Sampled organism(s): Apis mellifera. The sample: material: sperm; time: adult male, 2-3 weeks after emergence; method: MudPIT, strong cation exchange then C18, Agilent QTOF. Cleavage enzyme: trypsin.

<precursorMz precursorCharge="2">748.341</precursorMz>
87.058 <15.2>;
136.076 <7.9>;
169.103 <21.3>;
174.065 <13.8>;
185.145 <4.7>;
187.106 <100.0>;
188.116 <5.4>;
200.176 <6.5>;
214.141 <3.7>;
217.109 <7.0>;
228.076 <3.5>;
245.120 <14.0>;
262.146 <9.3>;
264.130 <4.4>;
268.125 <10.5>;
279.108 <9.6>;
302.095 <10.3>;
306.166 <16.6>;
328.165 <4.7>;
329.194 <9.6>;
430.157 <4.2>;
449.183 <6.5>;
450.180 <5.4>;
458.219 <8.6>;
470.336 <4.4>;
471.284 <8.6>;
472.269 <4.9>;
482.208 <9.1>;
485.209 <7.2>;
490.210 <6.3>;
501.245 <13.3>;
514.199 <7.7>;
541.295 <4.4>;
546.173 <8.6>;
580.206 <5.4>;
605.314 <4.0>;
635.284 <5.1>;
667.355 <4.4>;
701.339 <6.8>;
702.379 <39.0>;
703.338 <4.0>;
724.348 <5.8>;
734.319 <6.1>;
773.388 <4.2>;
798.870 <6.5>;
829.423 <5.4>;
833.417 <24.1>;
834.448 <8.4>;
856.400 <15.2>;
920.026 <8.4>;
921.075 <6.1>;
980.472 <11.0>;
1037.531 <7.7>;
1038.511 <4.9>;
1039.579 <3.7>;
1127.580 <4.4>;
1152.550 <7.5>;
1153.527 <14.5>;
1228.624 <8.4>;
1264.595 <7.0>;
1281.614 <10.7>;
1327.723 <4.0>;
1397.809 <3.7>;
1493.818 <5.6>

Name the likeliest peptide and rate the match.
DVEDGFMPWLMR
Posterior probability: 99%

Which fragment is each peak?
187.106	a2+
306.166	y2+
605.314	y4+
702.379	y5+
833.417	y6+
980.472	y7+
1037.531	y8+
1152.550	y9+
1264.595	y10-NH3+
1281.614	y10+